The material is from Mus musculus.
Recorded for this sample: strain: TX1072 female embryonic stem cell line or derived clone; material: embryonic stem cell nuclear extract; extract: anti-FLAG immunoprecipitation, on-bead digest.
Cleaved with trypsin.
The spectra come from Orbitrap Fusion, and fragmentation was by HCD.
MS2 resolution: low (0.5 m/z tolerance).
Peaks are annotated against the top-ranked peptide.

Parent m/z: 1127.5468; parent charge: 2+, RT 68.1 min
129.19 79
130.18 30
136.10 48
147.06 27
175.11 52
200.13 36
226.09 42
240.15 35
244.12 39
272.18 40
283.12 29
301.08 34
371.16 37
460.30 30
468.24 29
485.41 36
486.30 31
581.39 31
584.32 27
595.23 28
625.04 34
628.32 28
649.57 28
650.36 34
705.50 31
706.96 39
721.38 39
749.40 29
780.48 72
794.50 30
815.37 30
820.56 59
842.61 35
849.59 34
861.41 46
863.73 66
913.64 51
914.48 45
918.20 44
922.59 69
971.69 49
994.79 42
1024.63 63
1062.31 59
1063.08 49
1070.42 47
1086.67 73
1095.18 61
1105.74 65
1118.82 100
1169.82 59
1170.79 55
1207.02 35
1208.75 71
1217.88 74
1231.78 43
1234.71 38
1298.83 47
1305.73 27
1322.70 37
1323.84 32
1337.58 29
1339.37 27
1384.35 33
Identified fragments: 147.06 = y1 | 581.39 = y5 | 922.59 = y8 | 1208.75 = y11 | 1322.70 = y12 | 129.19 = y1-H2O | 1305.73 = y12-NH3 | 815.37 = b8-H2O | 468.24 = y4 or b5-H2O | 1118.82 = p-H2O^2+ | 136.10 = imm(Y) | 1323.84 = y12 iso1
Possible peptides: {"GQSVNMTDVNGQTPLMLSAYK": "fairly confident"}
Molecular formula: C95H156N26O33S2; Calculated monoisotopic mass: 2253.0770 Da; Explained intensity: 21%; Cleavages seen: 5 of 20; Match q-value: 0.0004; Protein match: Palmitoyltransferase ZDHHC13 (Zdhhc13, Q9CWU2); Protein positions: 172-192; Observed mass: 2253.079 Da